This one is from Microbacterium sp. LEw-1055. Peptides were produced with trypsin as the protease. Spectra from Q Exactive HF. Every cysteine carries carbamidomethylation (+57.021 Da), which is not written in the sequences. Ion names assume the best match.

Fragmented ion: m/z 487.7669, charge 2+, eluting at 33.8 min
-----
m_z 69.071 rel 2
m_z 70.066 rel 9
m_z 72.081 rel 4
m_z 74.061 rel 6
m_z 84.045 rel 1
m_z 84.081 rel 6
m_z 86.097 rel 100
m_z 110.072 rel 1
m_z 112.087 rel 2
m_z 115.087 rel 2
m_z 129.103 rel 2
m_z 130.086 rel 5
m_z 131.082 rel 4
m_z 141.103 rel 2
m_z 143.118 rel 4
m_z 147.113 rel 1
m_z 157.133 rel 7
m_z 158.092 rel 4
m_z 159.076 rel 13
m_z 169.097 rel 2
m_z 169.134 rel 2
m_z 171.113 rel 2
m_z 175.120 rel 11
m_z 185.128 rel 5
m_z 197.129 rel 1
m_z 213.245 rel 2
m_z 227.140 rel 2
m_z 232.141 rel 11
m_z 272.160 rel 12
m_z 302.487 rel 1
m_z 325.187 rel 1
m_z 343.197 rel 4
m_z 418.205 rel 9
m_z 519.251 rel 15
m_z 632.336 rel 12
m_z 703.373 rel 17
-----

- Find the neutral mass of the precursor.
  Computed: 973.519 Da. Method: (m/z − 1.00728) × 2.

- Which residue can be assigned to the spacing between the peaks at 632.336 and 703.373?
  That is a gap of 71.037, so it matches alanine (A) (residue mass 71.037).

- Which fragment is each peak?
  175.120: y1; 232.141: y2; 418.205: y4; 519.251: y5; 632.336: y6; 703.373: y7; 159.076: b2; 272.160: b3; 343.197: b4; 158.092: y1-NH3; 325.187: b4-H2O; 74.061: a1; 131.082: a2; 143.118: int GI-CO; 157.133: int IA-CO; 171.113: int GI; 185.128: int IA; 84.045: immonium E-H2O; 86.097: immonium L/I; 112.087: immonium R-NH3

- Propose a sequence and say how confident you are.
  1. TGIALTGEGR | near certain, 99%